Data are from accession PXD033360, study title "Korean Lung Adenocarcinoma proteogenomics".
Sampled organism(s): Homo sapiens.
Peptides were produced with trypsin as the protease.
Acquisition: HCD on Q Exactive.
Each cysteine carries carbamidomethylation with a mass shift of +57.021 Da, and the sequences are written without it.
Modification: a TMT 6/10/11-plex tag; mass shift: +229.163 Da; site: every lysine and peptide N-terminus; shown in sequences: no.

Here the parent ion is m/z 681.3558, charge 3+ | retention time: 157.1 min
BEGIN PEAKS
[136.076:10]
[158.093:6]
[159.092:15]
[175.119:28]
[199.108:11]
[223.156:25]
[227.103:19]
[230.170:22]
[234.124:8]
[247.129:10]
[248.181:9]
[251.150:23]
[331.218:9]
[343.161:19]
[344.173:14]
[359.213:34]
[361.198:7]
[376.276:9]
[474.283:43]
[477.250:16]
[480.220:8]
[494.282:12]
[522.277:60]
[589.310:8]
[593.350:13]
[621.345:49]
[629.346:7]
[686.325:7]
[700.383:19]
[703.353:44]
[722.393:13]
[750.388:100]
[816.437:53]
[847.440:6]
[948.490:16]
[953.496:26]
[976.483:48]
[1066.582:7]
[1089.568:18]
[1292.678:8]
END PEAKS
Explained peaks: 136.076 is Imm-Y | 158.093 is y1-NH3 | 159.092 is Imm-W | 175.119 is y1 | 199.108 is internal-EP-CO | 223.156 is internal-LH-CO | 227.103 is internal-EP | 230.170 is intact tag | 251.150 is internal-LH | 331.218 is a1 | 343.161 is internal-IND | 344.173 is y2-NH3 | 359.213 is b1 | 361.198 is y2 | 474.283 is y3 | 477.250 is y7(2+) | 480.220 is internal-HIND | 494.282 is a2 | 522.277 is b2 | 589.310 is y4 | 593.350 is a3 | 621.345 is b3 | 686.325 is y5-NH3 | 703.353 is y5 | 722.393 is a4 | 750.388 is b4 | 816.437 is y6 | 847.440 is b5 | 948.490 is a6 | 953.496 is y7 | 976.483 is b6 | 1066.582 is y8 | 1089.568 is b7 | 1292.678 is y10
Call: EYVEPELHINDLWR, probability 0.99
Modifications: only the fixed ones
Mass error: -0.8 ppm
Share of listed intensity explained: 93%
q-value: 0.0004
Protein's organism: Homo sapiens
Neutral mass: 2041.046 Da